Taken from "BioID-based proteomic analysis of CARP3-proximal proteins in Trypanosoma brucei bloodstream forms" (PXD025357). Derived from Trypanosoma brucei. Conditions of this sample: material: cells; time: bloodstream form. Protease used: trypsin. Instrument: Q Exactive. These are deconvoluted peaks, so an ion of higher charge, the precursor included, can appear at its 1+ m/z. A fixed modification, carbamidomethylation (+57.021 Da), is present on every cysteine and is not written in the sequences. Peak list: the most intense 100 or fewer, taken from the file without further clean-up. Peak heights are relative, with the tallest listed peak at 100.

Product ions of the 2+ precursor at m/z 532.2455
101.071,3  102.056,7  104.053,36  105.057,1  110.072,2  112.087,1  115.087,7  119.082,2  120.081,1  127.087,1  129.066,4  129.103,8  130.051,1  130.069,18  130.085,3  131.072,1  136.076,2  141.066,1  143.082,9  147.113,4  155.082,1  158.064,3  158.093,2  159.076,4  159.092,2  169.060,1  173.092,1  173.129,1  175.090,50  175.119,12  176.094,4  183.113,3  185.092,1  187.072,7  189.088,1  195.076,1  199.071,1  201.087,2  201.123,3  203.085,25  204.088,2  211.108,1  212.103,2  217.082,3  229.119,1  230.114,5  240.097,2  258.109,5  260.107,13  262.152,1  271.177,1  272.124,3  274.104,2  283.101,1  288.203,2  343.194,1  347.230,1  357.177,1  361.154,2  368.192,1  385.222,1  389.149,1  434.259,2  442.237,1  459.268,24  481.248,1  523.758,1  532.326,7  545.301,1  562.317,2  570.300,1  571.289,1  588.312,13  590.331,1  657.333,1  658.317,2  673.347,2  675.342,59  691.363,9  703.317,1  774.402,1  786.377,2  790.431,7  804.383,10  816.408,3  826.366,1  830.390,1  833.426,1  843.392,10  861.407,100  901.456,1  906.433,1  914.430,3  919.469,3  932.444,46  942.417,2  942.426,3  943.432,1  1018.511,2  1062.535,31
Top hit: MAGESEGNLR
Reliability: 99%
Could also be: nothing close
PTMs: none
Molecular formula: C41H70N14O17S
Calculated mass: 1062.4764 Da
Neutral mass: 1062.476 Da
Ions assigned: 101.071 = internal AG-28; 102.056 = imm(E); 104.053 = imm(M); 105.057 = imm(M)+i; 112.087 = imm(R-17); 129.066 = internal AG; 158.093 = y1-17; 159.076 = internal GE-28; 169.060 = internal GE-18; 175.090 = a2; 175.119 = y1; 176.094 = a2+i; 187.072 = internal GE; 189.088 = internal ES-28; 199.071 = internal ES-18; 203.085 = b2; 204.088 = b2+i; 217.082 = internal ES; 240.097 = internal AGE-18; 258.109 = internal AGE; 260.107 = b3; 271.177 = y2-17; 274.104 = internal GES; 288.203 = y2; 361.154 = a4; 385.222 = y3-17; 389.149 = b4; 442.237 = y4-17; 459.268 = y4; 570.300 = y5-18; 571.289 = y5-17; 588.312 = y5; 657.333 = y6-18; 658.317 = y6-17; 675.342 = y6; 786.377 = y7-18; 804.383 = y7; 843.392 = y8-18; 861.407 = y8; 914.430 = y9-18; 932.444 = y9